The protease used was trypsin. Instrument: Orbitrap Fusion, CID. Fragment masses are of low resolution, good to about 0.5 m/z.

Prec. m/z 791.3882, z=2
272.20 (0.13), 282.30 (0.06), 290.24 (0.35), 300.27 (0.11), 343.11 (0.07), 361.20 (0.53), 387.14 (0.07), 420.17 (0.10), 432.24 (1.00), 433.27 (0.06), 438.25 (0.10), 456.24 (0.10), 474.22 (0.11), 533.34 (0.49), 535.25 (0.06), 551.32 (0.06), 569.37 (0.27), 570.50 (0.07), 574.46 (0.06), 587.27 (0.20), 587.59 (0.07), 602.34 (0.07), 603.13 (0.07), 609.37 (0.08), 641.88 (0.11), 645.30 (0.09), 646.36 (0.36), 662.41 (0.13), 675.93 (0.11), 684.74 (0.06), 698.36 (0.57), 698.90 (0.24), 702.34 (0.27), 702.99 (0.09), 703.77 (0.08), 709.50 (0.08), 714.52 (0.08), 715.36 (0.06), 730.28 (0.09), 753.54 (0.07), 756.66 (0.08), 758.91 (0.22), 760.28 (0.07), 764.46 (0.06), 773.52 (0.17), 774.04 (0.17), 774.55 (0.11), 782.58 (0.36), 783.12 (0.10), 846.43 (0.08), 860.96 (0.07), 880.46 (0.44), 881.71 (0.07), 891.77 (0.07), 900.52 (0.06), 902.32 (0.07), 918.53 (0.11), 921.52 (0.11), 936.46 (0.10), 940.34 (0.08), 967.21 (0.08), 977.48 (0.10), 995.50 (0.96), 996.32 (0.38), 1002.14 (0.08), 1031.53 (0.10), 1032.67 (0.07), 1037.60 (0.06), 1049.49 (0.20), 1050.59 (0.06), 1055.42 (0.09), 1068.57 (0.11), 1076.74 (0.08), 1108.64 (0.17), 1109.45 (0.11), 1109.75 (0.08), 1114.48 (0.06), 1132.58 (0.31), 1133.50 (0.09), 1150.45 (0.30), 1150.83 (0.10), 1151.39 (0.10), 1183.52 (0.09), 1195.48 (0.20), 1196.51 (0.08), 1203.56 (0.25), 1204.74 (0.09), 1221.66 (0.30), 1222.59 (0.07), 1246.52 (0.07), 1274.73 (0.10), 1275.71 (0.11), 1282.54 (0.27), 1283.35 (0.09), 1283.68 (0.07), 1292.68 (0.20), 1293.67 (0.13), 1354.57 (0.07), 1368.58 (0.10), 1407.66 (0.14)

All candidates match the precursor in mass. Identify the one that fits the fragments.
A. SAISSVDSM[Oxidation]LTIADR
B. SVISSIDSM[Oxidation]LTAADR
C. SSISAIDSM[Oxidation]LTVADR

Answer: B

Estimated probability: 0.99
Annotation: 290.24 = y2, 361.20 = y3, 432.24 = y4, 533.34 = y5, 646.36 = y6, 880.46 = y8, 995.50 = y9, 1108.64 = y10, 1195.48 = y11, 1282.54 = y12, 641.88 = y12^2, 698.36 = y13^2, 300.27 = b3, 387.14 = b4, 474.22 = b5, 587.27 = b6, 702.34 = b7, 936.46 = b9, 1049.49 = b10, 1150.45 = b11, 1221.66 = b12, 1292.68 = b13, 1407.66 = b14, 343.11 = y3-H2O, 977.48 = y9-H2O, 282.30 = b3-H2O, 456.24 = b5-H2O, 569.37 = b6-H2O, 918.53 = b9-H2O, 1031.53 = b10-H2O, 1132.58 = b11-H2O, 1203.56 = b12-H2O, 1274.73 = b13-H2O, 272.20 = a3 or y2-H2O, 782.58 = p-H2O^2, 433.27 = y4 iso1, 570.50 = b6-H2O iso1, 996.32 = y9 iso1, 1032.67 = b10-H2O iso1, 1050.59 = b10 iso1, 1109.45 = y10 iso1, 1133.50 = b11-H2O iso1, 1196.51 = y11 iso1, 1204.74 = b12-H2O iso1, 1222.59 = b12 iso1, 1283.35 = y12 iso1, 1293.67 = b13 iso1